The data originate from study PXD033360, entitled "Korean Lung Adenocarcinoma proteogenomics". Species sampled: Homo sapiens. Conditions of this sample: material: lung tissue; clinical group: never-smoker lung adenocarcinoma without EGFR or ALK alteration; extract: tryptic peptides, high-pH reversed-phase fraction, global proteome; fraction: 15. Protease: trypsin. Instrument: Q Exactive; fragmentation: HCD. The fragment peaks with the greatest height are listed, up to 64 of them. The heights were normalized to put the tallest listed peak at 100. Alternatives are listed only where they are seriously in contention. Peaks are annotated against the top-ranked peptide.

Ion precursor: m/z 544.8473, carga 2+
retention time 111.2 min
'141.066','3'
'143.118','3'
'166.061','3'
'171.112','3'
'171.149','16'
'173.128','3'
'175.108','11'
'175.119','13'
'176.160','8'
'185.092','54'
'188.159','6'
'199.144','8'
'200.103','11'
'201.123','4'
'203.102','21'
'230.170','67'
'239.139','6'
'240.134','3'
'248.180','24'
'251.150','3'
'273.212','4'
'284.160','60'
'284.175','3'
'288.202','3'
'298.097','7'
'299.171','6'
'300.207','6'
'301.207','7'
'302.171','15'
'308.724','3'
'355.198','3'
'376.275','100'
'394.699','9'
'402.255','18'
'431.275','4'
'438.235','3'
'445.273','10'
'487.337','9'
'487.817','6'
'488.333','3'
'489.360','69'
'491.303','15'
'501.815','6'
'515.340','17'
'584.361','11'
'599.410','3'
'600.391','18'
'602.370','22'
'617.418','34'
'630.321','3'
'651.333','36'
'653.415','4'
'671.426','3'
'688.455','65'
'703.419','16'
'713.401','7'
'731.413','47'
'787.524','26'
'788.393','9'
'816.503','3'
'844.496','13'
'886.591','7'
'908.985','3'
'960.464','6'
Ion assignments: y1 (376.275), y2 (489.360), y3 (617.418), y4 (688.455), y5 (787.524), y6 (886.591), b2 (203.102), b3 (302.171), y3-H2O (599.410), y3-NH3 (600.391), y4-NH3 (671.426), b2-H2O (185.092), b3-H2O (284.160), a2 (175.108), internal-VA-CO (143.118), internal-VA (171.112), internal-VV-CO (171.149), internal-TV-CO (173.128), internal-VV (199.144), internal-AQ (200.103), internal-TV (201.123), internal-VAQ (299.171), intact tag (230.170)
Leading candidate: TTVVAQLK[TMT6plex]
How sure: very strong
Could also be: none
PTMs: a TMT 6/10/11-plex tag on K8
Formula: C46[13C]4H90N11[15N]O14
Calculated mass: 1087.6804 Da
Protein's organism: Homo sapiens
Residues the ladder does not order: none